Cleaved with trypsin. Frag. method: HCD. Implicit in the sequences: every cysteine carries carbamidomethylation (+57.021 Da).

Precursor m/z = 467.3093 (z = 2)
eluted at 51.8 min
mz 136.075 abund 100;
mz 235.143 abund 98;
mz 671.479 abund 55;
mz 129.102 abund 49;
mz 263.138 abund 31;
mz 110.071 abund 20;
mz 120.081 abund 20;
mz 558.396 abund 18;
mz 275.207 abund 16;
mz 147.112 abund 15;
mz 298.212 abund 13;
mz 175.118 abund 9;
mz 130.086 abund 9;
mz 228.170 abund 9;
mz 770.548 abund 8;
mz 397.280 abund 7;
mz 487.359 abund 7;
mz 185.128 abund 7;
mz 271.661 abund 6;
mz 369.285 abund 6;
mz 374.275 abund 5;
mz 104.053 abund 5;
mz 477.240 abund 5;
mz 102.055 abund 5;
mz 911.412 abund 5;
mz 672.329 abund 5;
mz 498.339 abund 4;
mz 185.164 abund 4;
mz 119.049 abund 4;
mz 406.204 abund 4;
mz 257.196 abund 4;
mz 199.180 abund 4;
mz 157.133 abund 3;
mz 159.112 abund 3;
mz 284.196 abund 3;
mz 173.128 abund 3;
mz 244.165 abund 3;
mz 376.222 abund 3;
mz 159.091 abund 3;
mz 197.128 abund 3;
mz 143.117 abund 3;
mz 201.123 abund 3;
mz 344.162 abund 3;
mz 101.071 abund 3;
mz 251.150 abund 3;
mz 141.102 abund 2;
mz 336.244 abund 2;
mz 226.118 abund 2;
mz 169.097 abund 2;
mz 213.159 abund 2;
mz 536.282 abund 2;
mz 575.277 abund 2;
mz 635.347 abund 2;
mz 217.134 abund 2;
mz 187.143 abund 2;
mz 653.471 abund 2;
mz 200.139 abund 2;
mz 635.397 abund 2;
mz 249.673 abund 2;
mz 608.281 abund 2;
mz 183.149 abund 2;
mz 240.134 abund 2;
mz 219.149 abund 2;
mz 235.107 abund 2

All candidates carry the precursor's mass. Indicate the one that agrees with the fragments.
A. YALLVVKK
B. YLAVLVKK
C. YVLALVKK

YVLALVKK, candidate C. The counts of b and y ions that match are 5 for A, 5 for B and 10 for C.

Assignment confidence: almost certain
Assigned peaks: y1-H2O = 129.102 | y1-NH3 = 130.086 | Y immonium = 136.075 | y1 = 147.112 | LA-CO internal = 157.133 | LA internal = 185.128 | VL-CO internal = 185.164 | VL internal = 213.159 | VK internal = 228.170 | a2 = 235.143 | y2-H2O = 257.196 | b2 = 263.138 | y2 = 275.207 | VLA internal = 284.196 | LAL internal = 298.212 | y6(2+) = 336.244 | y3 = 374.275 | b3 = 376.222 | VLAL internal = 397.280 | y4 = 487.359 | y5 = 558.396 | y6 = 671.479 | y7 = 770.548